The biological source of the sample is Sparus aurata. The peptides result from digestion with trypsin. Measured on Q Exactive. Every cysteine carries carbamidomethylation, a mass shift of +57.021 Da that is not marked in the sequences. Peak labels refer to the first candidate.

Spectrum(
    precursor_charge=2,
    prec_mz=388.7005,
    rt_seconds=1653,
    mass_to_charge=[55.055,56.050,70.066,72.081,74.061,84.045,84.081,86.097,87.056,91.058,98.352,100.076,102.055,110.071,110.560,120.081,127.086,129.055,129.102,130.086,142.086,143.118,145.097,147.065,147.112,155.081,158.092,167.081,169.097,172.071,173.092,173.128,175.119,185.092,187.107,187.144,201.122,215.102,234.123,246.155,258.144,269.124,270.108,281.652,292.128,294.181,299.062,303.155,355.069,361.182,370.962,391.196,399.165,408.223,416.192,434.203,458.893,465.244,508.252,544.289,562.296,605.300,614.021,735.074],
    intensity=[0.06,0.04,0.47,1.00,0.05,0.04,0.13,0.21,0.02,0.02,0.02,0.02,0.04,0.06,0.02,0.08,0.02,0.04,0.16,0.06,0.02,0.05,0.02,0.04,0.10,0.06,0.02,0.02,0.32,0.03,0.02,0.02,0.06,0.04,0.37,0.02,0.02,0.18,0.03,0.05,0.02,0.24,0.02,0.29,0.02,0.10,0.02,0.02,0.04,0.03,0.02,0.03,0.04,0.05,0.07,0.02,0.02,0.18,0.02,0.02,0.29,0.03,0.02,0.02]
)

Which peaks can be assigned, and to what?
{"y1 +K": 147.112, "y2 +F": 294.181, "y3 +N": 408.223, "y4 +G": 465.244, "y5 +P": 562.296, "y5^2": 281.652, "b2 +VD": 215.102, "y1-H2O": 129.102, "y1-NH3": 130.086, "y3-NH3": 391.196, "a2": 187.107, "int(PG-CO)": 127.086, "int(PG)": 155.081, "int(GN)": 172.071, "int(PGN)": 269.124, "int(DPG)": 270.108, "int(PGNF)": 416.192, "immonium P": 70.066, "immonium V": 72.081, "immonium K-NH3": 84.081, "immonium N": 87.056, "immonium F": 120.081}

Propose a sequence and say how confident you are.
VDPGNFK
Match probability: 99%